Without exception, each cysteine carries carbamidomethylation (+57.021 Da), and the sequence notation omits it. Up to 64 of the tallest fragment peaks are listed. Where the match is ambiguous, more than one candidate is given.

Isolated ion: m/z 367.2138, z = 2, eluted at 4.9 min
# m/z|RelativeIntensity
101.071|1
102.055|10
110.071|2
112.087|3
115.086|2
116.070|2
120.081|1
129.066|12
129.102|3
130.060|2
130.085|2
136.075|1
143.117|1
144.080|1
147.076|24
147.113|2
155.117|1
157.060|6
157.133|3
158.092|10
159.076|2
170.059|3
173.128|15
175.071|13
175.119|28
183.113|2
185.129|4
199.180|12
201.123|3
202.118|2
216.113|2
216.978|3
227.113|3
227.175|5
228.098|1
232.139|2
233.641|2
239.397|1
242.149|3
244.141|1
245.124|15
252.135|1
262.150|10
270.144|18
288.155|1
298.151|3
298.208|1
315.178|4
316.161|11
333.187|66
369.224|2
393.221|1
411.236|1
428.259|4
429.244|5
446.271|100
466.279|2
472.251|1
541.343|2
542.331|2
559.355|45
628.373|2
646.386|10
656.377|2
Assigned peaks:
  112.087 imm(R-NH3)
  147.076 a2
  157.060 b2-H2O
  157.133 int. LA-CO
  158.092 y1-NH3
  159.076 int. AS
  173.128 int. SL-CO
  175.071 b2
  175.119 y1
  183.113 int. SL-H2O
  185.129 int. LA
  199.180 int. LL-CO
  201.123 int. SL
  227.175 int. LL
  244.141 y2-H2O
  245.124 y2-NH3
  262.150 y2
  270.144 b3-H2O
  288.155 b3
  315.178 y3-H2O
  316.161 y3-NH3
  333.187 y3
  428.259 y4-H2O
  429.244 y4-NH3
  446.271 y4
  541.343 y5-H2O
  542.331 y5-NH3
  559.355 y5
  628.373 y6-H2O
  646.386 y6
Candidate peptides:
  SSLLASR: 0.80
  SSLIASR: 0.20
The I/L forms fit the peaks equally well.
Observed mass: 732.413 Da

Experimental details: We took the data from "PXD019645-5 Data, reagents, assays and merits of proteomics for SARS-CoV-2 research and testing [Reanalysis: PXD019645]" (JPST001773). Digestion was done with trypsin. Source instrument: Orbitrap Fusion Lumos.